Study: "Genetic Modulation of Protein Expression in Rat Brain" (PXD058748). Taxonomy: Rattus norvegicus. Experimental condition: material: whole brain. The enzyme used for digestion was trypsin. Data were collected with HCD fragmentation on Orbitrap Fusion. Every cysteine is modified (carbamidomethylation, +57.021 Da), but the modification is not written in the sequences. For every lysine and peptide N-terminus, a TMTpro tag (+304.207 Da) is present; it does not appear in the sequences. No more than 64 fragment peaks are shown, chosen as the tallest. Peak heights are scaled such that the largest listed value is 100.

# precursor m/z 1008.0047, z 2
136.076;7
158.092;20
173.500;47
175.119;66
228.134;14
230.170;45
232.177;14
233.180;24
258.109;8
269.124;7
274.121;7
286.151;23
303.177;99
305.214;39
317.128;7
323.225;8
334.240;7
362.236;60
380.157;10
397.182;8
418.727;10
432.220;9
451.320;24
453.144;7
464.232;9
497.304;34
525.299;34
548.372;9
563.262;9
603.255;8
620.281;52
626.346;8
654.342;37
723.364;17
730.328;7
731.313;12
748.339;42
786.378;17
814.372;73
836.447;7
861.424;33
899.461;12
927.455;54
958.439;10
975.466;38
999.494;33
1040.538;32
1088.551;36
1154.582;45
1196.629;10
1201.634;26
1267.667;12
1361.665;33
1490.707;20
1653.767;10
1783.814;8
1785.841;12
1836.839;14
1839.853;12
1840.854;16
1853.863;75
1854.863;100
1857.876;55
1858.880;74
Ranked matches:
1. GYECILNIQGMEQR [99%]
Molecular formula: C79[13C]7H140N22[15N]2O27S2
Mass error: +0.6 ppm
Bond coverage: 13 of 13
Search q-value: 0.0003
Order not shown by the fragments: none
Annotated peaks:
immonium Y	136.076
y1-NH3	158.092
y1	175.119
int. LN	228.134
int. EQ	258.109
int. CI	274.121
y2-NH3	286.151
y2	303.177
intact tag	305.214
int. QGM	317.128
a1	334.240
b1	362.236
y3	432.220
int. YEC	453.144
a2	497.304
b2	525.299
y4	563.262
y5-NH3	603.255
y5	620.281
a3	626.346
b3	654.342
y6-H2O	730.328
y6-NH3	731.313
y6	748.339
a4	786.378
b4	814.372
y7	861.424
a5	899.461
b5	927.455
y8-NH3	958.439
y8	975.466
prec-NH3++	999.494
b6	1040.538
y9	1088.551
b7	1154.582
y10	1201.634
b8	1267.667
y11	1361.665
y12	1490.707
y13	1653.767